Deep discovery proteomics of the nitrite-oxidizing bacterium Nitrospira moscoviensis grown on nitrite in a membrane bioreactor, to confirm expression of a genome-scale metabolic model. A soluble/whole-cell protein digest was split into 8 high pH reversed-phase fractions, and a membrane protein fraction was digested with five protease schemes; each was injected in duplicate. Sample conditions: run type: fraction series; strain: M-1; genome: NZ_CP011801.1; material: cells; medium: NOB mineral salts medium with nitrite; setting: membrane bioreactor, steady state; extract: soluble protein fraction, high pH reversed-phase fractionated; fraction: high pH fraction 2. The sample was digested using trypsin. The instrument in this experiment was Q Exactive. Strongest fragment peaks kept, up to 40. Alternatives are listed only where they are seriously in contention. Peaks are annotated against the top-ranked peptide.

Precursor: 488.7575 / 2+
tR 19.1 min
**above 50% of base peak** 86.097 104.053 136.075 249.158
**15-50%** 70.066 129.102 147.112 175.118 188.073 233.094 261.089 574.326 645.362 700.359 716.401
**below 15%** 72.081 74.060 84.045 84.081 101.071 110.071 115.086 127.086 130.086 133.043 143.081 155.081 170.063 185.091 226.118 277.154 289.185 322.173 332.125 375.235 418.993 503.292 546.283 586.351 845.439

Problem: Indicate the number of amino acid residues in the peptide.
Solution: The peptide has 10 residues.

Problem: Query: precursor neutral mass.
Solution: 975.500 Da; that is (m/z − 1.00728) times 2.

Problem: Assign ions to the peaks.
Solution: 70.066 is imm. P; 84.045 is imm. E-H2O; 84.081 is imm. K-NH3; 86.097 is imm. L/I; 115.086 is int. AA-CO; 127.086 is int. GP-CO; 129.102 is y1-H2O; 130.086 is y1-NH3; 136.075 is imm. Y; 143.081 is int. AA; 147.112 is y1; 155.081 is int. GP; 226.118 is int. GPA; 249.158 is a2; 277.154 is b2; 289.185 is y3; 322.173 is y7^2; 546.283 is y6; 700.359 is y8

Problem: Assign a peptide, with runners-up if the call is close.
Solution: YIGPAGEAAK (confidence 99%)
Probable co-eluting peptide: MEAAAQSLR (2+), giving 175.118 is y1; 261.089 is b2; 332.125 is b3; 375.235 is y3; 503.292 is y4; 574.326 is y5; 645.362 is y6; 716.401 is y7; 845.439 is y8